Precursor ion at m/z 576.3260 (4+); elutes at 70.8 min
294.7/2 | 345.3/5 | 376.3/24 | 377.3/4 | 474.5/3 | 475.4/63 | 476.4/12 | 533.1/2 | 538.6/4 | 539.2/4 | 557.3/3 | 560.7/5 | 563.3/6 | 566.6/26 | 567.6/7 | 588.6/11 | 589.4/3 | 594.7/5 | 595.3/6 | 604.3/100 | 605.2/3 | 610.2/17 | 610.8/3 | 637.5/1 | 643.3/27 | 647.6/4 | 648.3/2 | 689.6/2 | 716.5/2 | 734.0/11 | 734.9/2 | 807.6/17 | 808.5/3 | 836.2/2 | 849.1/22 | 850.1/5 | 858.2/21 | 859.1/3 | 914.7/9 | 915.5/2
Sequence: (+229.16)-DPEQRPITADNFTIVK(+229.16)
Confidence in the match: 99%
Modified residues: a TMT 6/10/11-plex tag on the N-terminus and a TMT 6/10/11-plex tag on K16
Chemical formula: C97[13C]8H170N24[15N]2O31
Monoisotopic mass: 2301.2734 Da
Cleavages seen: 5 of 15
From protein: Uncharacterized protein (Synpcc7942_1434, Q31NA5)
Residues: 138-153
Organism: Synechococcus elongatus
Order not fixed by the main ion series: D1-N11
Annotation:
| m/z | ion |
|---|---|
| 376.3 | y1 |
| 377.3 | y1+i |
| 475.4 | y2 |
| 476.4 | y2+i |
| 588.6 | y3 |
| 589.4 | y3+i |
| 689.6 | y4 |
| 734.0 | b11(2+) |
| 807.6 | b12(2+) |
| 849.1 | b13-18(2+) |
| 858.2 | b13(2+) |
| 914.7 | b14(2+) |

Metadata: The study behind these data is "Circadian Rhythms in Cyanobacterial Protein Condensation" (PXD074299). Organism(s): Synechococcus elongatus PCC 7942 = FACHB-805. Sample conditions: strain: PCC 7942; time: dawn; extract: soluble supernatant fraction. The peptides come from proteins digested with trypsin. Fragment spectra were generated by CID and measured on Orbitrap Fusion Lumos. MS2 resolution: low (0.5 m/z tolerance).